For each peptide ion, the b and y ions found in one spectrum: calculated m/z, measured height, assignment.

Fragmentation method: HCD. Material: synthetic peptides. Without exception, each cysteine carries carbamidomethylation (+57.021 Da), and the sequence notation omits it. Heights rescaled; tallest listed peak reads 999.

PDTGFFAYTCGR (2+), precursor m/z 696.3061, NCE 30
175.1190 38 y1
213.0870 505 b2
232.1404 40 y2
314.1347 266 b3
371.1561 116 b4
392.1711 88 y3
493.2188 240 y4
511.2317 5 y8++
518.2245 191 b5
656.2820 450 y5
665.2930 109 b6
727.3192 746 y6
736.3301 50 b7
874.3876 999 y7
899.3934 14 b8
1021.4560 302 y8
1078.4774 426 y9
1179.5251 498 y10
1294.5521 320 y11

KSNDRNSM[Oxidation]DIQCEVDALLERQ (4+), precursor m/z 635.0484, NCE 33
147.0764 345 y1
216.1343 16 b2
273.1557 74 y4++
301.1562 7 b5++
303.1775 198 y2
329.6978 69 y5++
355.4857 20 b9+++
365.2163 7 y6++
393.1804 23 b10+++
401.6937 6 b7++
422.7298 8 y7++
432.2201 604 y3
435.8666 70 b11+++
445.2041 32 b4
475.2114 33 b8++
489.2101 63 b12+++
532.2243 26 b13+++
532.7249 343 b9++
545.3042 999 y4
565.2471 7 b14+++
589.2670 413 b10++
653.2962 681 b11++
658.3882 434 y5
729.4254 327 y6
733.3116 257 b12++
797.8328 496 b13++
844.4523 581 y7
847.3671 52 b14++
904.8806 166 b15++
940.3991 107 b16++
943.5208 104 y8
996.9411 25 b17++
1064.4425 30 b9
1072.5634 23 y9
1177.5266 29 b10
1305.5852 9 b11

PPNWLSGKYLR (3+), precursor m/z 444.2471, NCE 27
175.1190 53 y1
195.1128 11 b2
226.1368 19 y3++
288.2030 54 y2
290.1843 26 y4++
309.1557 27 b3
318.6950 55 y5++
362.2110 89 y6++
418.7531 17 y7++
451.2664 311 y3
495.2350 142 b4
511.7927 73 y8++
522.2691 15 b9++
568.8142 185 y9++
578.8111 3 b10++
579.3613 42 y4
608.3191 124 b5
617.3406 999 y10++
636.3828 156 y5
695.3511 32 b6
723.4148 321 y6
752.3726 30 b7
836.4988 110 y7
880.4676 14 b8
1022.5782 86 y8
1136.6211 23 y9

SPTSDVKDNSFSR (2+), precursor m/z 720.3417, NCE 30
175.1190 164 y1
185.0921 350 b2
262.1510 51 y2
286.1397 180 b3
373.1718 48 b4
409.2194 38 y3
476.7460 136 y8++
488.1987 548 b5
496.2514 123 y4
534.2595 61 y9++
577.7755 414 y10++
587.2672 206 b6
610.2944 550 y5
628.2993 465 y11++
633.2858 53 b12++
676.8257 965 y12++
725.3213 748 y6
830.3890 188 b8
853.4163 999 y7
952.4847 622 y8
1067.5116 430 y9
1154.5437 679 y10
1255.5913 554 y11

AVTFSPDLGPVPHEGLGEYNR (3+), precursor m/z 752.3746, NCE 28
171.1128 244 b2
175.1190 20 y1
272.1605 194 b3
289.1619 6 y2
419.2289 22 b4
452.2252 34 y3
506.2609 79 b5
537.7518 11 y9++
581.2678 7 y4
586.2782 216 y10++
603.3137 5 b6
635.8124 7 y11++
684.3387 92 y12++
712.8495 226 y13++
718.3406 8 b7
751.3734 8 y6
752.8752 175 b15++
769.3915 220 y14++
808.3948 70 y7
826.9050 83 y15++
831.4247 8 b8
875.4314 999 y16++
918.9474 507 y17++
937.4374 55 y8
983.9809 24 b19++
992.4816 186 y18++
1043.0055 249 y19++
1074.4963 17 y9
1171.5491 243 y10
1270.6174 7 y11
1367.6703 48 y12
1424.6917 41 y13

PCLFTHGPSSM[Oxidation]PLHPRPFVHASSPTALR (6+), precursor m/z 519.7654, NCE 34
175.1190 527 y1
258.0907 335 b2
279.1739 656 y5++
288.2030 225 y2
322.6899 54 y6++
359.2401 807 y3
371.1747 173 b3
378.6785 195 b6++
407.1892 283 b7++
460.2878 999 y4
499.2317 53 b9++
518.2432 95 b4
542.7477 63 b10++
557.3406 853 y5
616.2654 119 b11++
619.2908 142 b5
628.3515 90 y17+++
641.8488 53 y12++
644.3726 173 y6
692.6696 97 b18+++
725.6924 237 b19+++
731.4046 212 y7
756.3497 83 b6
768.4257 87 y14++
802.4418 102 y8

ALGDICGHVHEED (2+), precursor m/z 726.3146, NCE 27
134.0448 90 y1
185.1284 487 b2
242.1499 141 b3
263.0874 75 y2
357.1768 684 b4
392.1300 58 y3
470.2609 137 b5
491.6878 95 y8++
529.1889 435 y4
530.7533 118 b10++
548.2299 236 y9++
595.2746 364 b11++
605.7433 156 y10++
628.2573 182 y5
630.2916 89 b6
634.2540 999 y11++
659.7959 496 b12++
690.7961 279 y12++
765.3162 138 y6
822.3376 511 y7
824.3719 115 b8
923.4404 165 b9
982.3683 961 y8
1060.4993 279 b10
1095.4524 365 y9
1189.5419 83 b11
1210.4794 139 y10
1267.5007 879 y11

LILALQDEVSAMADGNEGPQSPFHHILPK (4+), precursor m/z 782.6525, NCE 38
147.1128 191 y1
227.1754 539 b2
244.1656 999 y2
340.2595 207 b3
357.2496 294 y3
411.2966 310 b4
470.3337 35 y4
524.3807 129 b5
607.3926 107 y5
650.8617 71 y11++
652.4392 32 b6
679.3724 147 y12++
743.8937 59 y13++
744.4515 63 y6
767.4662 74 b7
829.4259 115 y15++
886.9394 84 y16++
896.5088 120 b8
922.4579 98 y17++
987.9781 45 y18++
988.5727 136 y8
1067.0127 38 y20++
1075.6047 91 y9
1153.6464 35 b11
1300.7161 92 y11
1357.7375 94 y12
1600.8230 34 y14

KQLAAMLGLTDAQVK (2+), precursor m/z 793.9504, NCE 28
147.1128 226 y1
246.1812 241 y2
257.1608 224 b2
370.2449 326 b3
374.2398 96 y3
441.2820 306 b4
445.2769 489 y4
512.3191 315 b5
514.3021 36 b10++
560.3038 137 y5
571.8156 38 b11++
607.3341 66 b12++
609.3315 30 y12++
643.3596 322 b6
661.3515 244 y6
671.3634 112 b13++
720.8976 250 b14++
729.9029 128 y14++
756.4437 534 b7
774.4356 209 y7
813.4651 125 b8
831.4570 999 y8
926.5492 169 b9
944.5411 582 y9
1027.5969 71 b10
1075.5817 522 y10
1142.6238 170 b11
1146.6188 492 y11
1213.6609 101 b12
1217.6559 514 y12
1330.7399 601 y13
1341.7195 128 b13
1440.7880 108 b14
1458.7985 130 y14

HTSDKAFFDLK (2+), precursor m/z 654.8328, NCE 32
147.1128 546 y1
239.1139 746 b2
260.1969 999 y2
375.2238 190 y3
441.1729 163 b4
522.2922 162 y4
525.2380 272 b9++
569.2678 61 b5
581.7800 54 b10++
586.3033 194 y10++
640.3049 34 b6
669.3607 150 y5
740.3978 119 y6
787.3734 127 b7
868.4927 208 y7
934.4418 64 b8
983.5197 48 y8
1049.4686 403 b9
1070.5516 628 y9
1162.5527 71 b10
1171.5994 378 y10

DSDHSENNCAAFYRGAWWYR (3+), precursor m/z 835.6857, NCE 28
175.1190 81 y1
455.1521 233 b4
542.1841 111 b5
652.8198 17 y9++
671.2267 50 b6
688.3384 22 y10++
723.8569 40 y11++
803.8723 91 y12++
838.3995 52 y6
860.8937 82 y13++
917.9152 206 y14++
982.4365 329 y15++
1025.9525 999 y16++
1084.4374 17 b18++
1094.4819 69 y17++
1151.9954 19 y18++

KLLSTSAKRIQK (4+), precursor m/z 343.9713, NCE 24
147.1128 83 y1
242.1863 59 b2
248.5011 34 y6+++
272.6819 22 y4++
277.5117 183 y7+++
311.1943 74 y8+++
329.2100 35 b9+++
336.7294 112 y5++
355.2704 106 b3
372.2480 329 y6++
377.8997 120 y10+++
409.5908 43 b11+++
415.5944 105 y11+++
415.7640 825 y7++
442.3024 88 b4
466.2878 417 y8++
509.8038 999 y9++
543.3501 48 b5
544.3566 41 y4
566.3458 265 y10++
672.4515 40 y5
743.4886 30 y6

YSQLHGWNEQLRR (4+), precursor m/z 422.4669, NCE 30
175.1190 264 y1
234.4733 13 y5+++
251.1026 24 b2
286.6850 72 y4++
351.2063 20 y5++
399.2075 357 y9+++
408.2278 123 y6++
436.9022 97 y10+++
479.5884 30 y11+++
501.2674 169 y7++
508.5991 400 y12+++
529.7781 999 y8++
572.3627 55 y4
598.3076 892 y9++
654.8496 546 y10++

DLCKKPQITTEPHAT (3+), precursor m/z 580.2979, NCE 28
120.0655 59 y1
191.1026 174 y2
229.1183 359 b2
328.1559 143 y6++
328.1616 143 y3
378.6798 32 y7++
389.1489 231 b3
425.2143 999 y4
435.2218 29 y8++
435.7287 37 b7++
492.2708 127 b8++
542.7946 95 b9++
547.7775 159 y10++
554.2569 60 y5
593.3184 63 b10++
611.8250 193 y11++
645.3389 105 b5
655.3046 248 y6
657.8397 854 b11++
675.8724 334 y12++
706.3661 628 b12++
755.8878 928 y13++
774.8956 318 b13++
869.4363 114 y8
870.4502 85 b7
983.5342 30 b8
1094.5476 108 y10
1314.6722 26 b11